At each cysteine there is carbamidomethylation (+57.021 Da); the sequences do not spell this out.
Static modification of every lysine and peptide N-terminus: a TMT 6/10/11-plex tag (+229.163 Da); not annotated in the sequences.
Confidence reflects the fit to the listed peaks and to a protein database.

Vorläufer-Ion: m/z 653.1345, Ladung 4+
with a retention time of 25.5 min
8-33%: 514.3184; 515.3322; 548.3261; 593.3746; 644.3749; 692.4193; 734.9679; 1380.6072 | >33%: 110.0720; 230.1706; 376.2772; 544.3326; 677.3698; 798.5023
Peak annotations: y1 376.2772, y3 548.3261, y4 677.3698, b3 514.3184, b7(2+) 593.3746, b9(2+) 692.4193, b11(2+) 798.5023, imm. H 110.0720, cleaved tag 230.1706
Best match: QVGNVTKPTIVISHEGDK - very likely, 90%
Elemental formula: C107[13C]12H200N27[15N]3O34 | Mass error: -2.6 ppm | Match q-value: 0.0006 | Protein: Brain-type fatty acid-binding protein (fabp7a, Q9I8N9) | Location: 32-49 | Neutral mass: 2608.509 Da

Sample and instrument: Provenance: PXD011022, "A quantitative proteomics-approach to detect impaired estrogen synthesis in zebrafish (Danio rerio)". The material is from Danio rerio. Recorded for this sample: material: testis; time: 21 days exposure. Protein cleavage by trypsin. The mass spectrometer used for acquisition was Q Exactive.